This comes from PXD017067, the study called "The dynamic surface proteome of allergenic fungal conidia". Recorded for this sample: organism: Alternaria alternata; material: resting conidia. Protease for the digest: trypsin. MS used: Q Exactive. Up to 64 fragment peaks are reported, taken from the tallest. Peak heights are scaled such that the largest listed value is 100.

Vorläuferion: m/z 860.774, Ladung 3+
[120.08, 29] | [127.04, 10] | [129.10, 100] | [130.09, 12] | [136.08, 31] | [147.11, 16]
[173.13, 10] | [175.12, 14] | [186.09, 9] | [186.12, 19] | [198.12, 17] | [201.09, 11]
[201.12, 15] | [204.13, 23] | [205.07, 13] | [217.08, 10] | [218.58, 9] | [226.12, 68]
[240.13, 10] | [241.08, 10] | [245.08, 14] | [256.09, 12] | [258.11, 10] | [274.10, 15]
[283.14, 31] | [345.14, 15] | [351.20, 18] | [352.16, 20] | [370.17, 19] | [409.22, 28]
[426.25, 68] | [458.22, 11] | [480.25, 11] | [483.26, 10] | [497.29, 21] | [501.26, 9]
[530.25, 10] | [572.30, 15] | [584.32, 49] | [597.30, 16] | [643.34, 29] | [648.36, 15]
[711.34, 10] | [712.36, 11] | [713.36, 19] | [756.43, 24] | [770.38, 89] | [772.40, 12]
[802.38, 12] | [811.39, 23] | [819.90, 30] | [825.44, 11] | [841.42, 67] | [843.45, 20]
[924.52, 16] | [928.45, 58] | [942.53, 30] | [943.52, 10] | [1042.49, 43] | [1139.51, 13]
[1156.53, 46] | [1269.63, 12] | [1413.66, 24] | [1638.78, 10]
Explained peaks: 175.12: y1 +R; 426.25: y4 +PGP; 497.29: y5 +A; 584.32: y6 +S; 713.36: y7 +E; 770.38: y8 +G; 841.42: y9 +A; 928.45: y10 +S; 1042.49: y11 +N; 1156.53: y12 +N; 1269.63: y13 +L; 1413.66: y15 +GS; 1638.78: y17 +PQ; 819.90: y17²⁺; 501.26: b5; 572.30: b6 +A; 643.34: b7 +A; 756.43: b8 +L; 843.45: b9 +S; 942.53: b10 +V; 409.22: y4-NH3; 1139.51: y12-NH3; 811.39: y17-NH3²⁺; 483.26: b5-H2O; 825.44: b9-H2O; 924.52: b10-H2O; 173.13: int(LS-CO); 186.09: int(QG); 186.12: int(GK); 198.12: int(PQ-CO); 201.12: int(LS); 217.08: int(ES); 226.12: int(PQ); 256.09: int(SDA-H2O); 258.11: int(DAA); 274.10: int(SDA); 283.14: int(PQG); 345.14: int(SDAA); 370.17: int(PQGS); 597.30: int(PQGSLN)
Leading candidate: LGKSDAALSVPQGSLNNSAGESAPGPR
ID confidence: confident
PTMs: none
Elemental formula: C107H178N34O40
Explained intensity: 71%
Bonds covered: 18 of 26
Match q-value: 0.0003
Order not fixed by the main ion series: L1-D5, P11-Q12, G13-S14, P24-P26